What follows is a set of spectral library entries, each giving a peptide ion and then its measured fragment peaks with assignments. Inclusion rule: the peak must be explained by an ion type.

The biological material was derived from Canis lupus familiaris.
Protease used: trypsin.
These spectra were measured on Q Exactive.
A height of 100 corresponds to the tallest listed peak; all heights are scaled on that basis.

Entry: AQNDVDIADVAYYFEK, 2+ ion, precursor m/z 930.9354
129.102 ... 21.9 = y1-18, 136.075 ... 71.0 = immonium Y
147.112 ... 26.4 = y1, 183.076 ... 58.3 = b2-17
200.102 ... 100.0 = b2, 201.123 ... 13.8 = internal DI-28
202.081 ... 17.0 = internal ND-28, 229.118 ... 24.9 = internal DI
230.076 ... 53.4 = internal ND, 258.144 ... 33.8 = y2-18
276.155 ... 21.3 = y2, 277.119 ... 12.5 = internal FE
283.142 ... 43.6 = internal YF-28, 286.139 ... 33.4 = internal ADV
297.119 ... 18.2 = b3-17, 300.155 ... 25.8 = internal DIA
311.137 ... 27.0 = internal YF, 314.147 ... 19.3 = b3
329.145 ... 31.5 = internal NDV, 357.177 ... 21.0 = internal ADVA
398.169 ... 18.7 = internal AYY, 412.145 ... 28.7 = b4-17
423.224 ... 62.3 = y3, 429.171 ... 50.6 = b4
444.173 ... 24.9 = internal NDVD, 586.288 ... 93.9 = y4
749.346 ... 62.6 = y5, 820.391 ... 42.4 = y6
919.459 ... 16.8 = y7, 1034.486 ... 36.8 = y8
1105.509 ... 71.2 = y9, 1218.609 ... 34.1 = y10
1333.629 ... 53.8 = y11, 1432.687 ... 31.5 = y12
1547.708 ... 17.9 = y13, 1661.780 ... 35.1 = y14
Est. probability: 0.99

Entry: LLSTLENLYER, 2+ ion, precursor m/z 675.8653
102.055 ... 12.9 = immonium E, 136.075 ... 80.0 = immonium Y
158.092 ... 13.5 = y1-17, 175.118 ... 58.3 = y1
199.180 ... 99.9 = a2, 227.174 ... 46.3 = b2
467.223 ... 11.3 = y3, 694.344 ... 37.6 = y5
823.384 ... 38.9 = y6, 936.468 ... 26.4 = y7
1037.508 ... 30.4 = y8, 1107.528 ... 13.0 = y9-17
1124.556 ... 100.0 = y9, 1237.628 ... 13.4 = y10
Est. probability: 0.99

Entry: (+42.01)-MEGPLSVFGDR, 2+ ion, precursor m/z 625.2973
102.055 ... 51.6 = immonium E, 104.053 ... 29.6 = immonium M
120.080 ... 100.0 = immonium F, 146.063 ... 42.4 = a1
158.091 ... 11.7 = y1-17, 174.057 ... 34.6 = b1
175.118 ... 60.8 = y1, 303.099 ... 29.2 = b2
347.166 ... 32.6 = y3, 360.121 ... 15.4 = b3
494.235 ... 41.7 = y4, 593.299 ... 32.3 = y5
680.331 ... 67.4 = y6, 793.410 ... 15.5 = y7
890.466 ... 37.7 = y8
Est. probability: 0.99